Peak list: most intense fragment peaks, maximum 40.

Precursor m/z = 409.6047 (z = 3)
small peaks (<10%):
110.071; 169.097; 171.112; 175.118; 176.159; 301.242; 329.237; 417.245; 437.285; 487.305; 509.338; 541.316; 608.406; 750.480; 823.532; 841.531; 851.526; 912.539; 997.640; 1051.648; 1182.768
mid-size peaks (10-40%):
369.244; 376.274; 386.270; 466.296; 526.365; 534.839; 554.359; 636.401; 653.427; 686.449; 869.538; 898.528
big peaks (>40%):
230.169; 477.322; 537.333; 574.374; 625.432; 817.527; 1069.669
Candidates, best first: {"(tmt)-RPAVPTK(tmt)": "99%"}
PTMs: a TMT 6/10/11-plex tag on the N-terminus and a TMT 6/10/11-plex tag on K7; Matched intensity: 59%; Bonds covered: 5 of 6; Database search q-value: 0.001; Protein's organism: Nematostella vectensis
Peak identities:
376.27  y1
477.32  y2
574.37  y3
841.53  y6
386.27  b1
554.36  b3
653.43  b4
750.48  b5
851.53  b6
466.30  b2-NH3
537.33  b3-NH3
636.40  b4-NH3
526.37  a3
625.43  a4
823.53  a6
169.10  PA internal
171.11  AV internal
230.17  whole tag

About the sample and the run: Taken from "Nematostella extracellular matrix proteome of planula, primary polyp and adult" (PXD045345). The sample derives from Nematostella vectensis. Experimental condition: material: decellularized mesoglea (extracellular matrix). The proteins had been digested by trypsin. MS used: Q Exactive.